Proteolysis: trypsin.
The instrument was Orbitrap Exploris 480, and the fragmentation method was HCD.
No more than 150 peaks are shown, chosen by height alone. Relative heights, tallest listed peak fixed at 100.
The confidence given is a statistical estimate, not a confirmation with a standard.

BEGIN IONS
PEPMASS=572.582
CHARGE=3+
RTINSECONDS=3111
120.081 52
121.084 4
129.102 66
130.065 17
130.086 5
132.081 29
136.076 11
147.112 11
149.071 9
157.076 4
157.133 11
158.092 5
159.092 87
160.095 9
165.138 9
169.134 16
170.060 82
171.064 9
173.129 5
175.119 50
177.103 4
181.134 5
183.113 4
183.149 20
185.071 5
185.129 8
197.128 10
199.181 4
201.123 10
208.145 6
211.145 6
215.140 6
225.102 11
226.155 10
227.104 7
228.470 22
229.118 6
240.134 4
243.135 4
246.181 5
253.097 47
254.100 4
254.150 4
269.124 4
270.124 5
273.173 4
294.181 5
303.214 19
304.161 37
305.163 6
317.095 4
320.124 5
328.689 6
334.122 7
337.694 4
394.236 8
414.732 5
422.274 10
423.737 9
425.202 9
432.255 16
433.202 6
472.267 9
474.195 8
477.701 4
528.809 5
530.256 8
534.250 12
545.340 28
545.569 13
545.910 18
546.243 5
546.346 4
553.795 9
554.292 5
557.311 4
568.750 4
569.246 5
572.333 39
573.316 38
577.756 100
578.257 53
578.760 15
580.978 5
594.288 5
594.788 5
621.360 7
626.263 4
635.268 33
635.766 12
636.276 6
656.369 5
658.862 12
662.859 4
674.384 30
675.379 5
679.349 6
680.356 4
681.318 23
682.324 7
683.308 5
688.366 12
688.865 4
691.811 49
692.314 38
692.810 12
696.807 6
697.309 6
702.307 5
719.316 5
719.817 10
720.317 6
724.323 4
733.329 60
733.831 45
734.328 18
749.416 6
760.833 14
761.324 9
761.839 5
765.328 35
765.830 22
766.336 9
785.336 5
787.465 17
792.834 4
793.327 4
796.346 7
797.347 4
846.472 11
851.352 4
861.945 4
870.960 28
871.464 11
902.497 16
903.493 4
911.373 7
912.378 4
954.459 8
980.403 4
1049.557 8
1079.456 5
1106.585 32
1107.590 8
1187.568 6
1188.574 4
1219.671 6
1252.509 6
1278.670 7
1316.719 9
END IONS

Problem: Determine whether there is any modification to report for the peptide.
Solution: Yep: oxidation on M2.

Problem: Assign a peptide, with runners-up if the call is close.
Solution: WM[Oxidation]IDSRDDFTEER (99%)

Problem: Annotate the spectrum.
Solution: 120.081 = imm(F); 121.084 = imm(F) iso1; 158.092 = y1-NH3; 159.092 = imm(W); 160.095 = imm(W) iso1; 175.119 = y1; 270.124 = b2-CH4SO; 304.161 = y2; 305.163 = y2 iso1; 334.122 = b2; 433.202 = y3; 474.195 = int DSRD; 534.250 = y4; 568.750 = y9-H2O++; 569.246 = y9-NH3++; 577.756 = y9++; 578.257 = y9++ iso1; 578.760 = y9++ iso2; 626.263 = y10-H2O++; 635.268 = y10++; 635.766 = y10++ iso1; 681.318 = y5; 682.324 = y5 iso1; 691.811 = y11++; 692.314 = y11++ iso1; 692.810 = y11++ iso2; 733.329 = y12-CH4SO++; 733.831 = y12-CH4SO++ iso1; 734.328 = y12-CH4SO++ iso2; 765.328 = y12++; 765.830 = y12++ iso1; 766.336 = y12++ iso2; 796.346 = y6; 797.347 = y6 iso1; 911.373 = y7; 912.378 = y7 iso1; 1252.509 = y10-NH3
Apparently also in the isolation window: KPPVKPPTEPIGFDLEIEKR, 4+, precursor 573.33. Ions: 226.155 = b2; 303.214 = y2; 422.274 = b4; 432.255 = y3; 545.340 = y4; 674.384 = y5; 787.465 = y6; 902.497 = y7; 1049.557 = y8; 1106.585 = y9; 1219.671 = y10; 1316.719 = y11